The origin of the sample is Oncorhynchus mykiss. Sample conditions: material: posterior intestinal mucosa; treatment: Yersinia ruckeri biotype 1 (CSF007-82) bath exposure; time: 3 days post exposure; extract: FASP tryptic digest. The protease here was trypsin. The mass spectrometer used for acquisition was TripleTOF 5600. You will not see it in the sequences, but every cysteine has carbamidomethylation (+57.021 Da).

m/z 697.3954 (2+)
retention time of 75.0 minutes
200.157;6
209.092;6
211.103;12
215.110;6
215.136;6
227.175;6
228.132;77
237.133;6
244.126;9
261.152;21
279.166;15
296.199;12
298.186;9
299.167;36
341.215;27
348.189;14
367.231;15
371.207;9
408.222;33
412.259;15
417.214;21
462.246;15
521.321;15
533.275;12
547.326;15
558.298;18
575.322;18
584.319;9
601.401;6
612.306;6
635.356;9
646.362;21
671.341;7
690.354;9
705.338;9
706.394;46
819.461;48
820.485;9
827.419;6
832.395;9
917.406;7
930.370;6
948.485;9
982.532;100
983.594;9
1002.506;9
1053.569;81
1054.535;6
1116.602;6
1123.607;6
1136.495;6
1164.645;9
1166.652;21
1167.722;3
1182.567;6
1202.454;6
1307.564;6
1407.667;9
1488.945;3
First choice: LNLAYIANLFNK
ID confidence: 99%
Next best: none in contention
Modified residues: none
Molecular formula: C66H104N16O17
Calculated mass: 1392.7765 Da
Error: -0.2 ppm
Bond coverage: 8 of 11
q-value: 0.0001
Precursor neutral mass: 1392.776 Da
Order taken from the database: L1-N2, N8-L9, N11-K12
Fragment matches:
mz,ion
228.13,b2+
244.13,y2-NH3+
261.15,y2+
341.22,b3+
348.19,int LAY
408.22,y3+
412.26,b4+
547.33,a5+
558.30,b5-NH3+
575.32,b5+
635.36,y5+
706.39,y6+
819.46,y7+
982.53,y8+
1053.57,y9+
1116.60,b10-NH3+
1166.65,y10+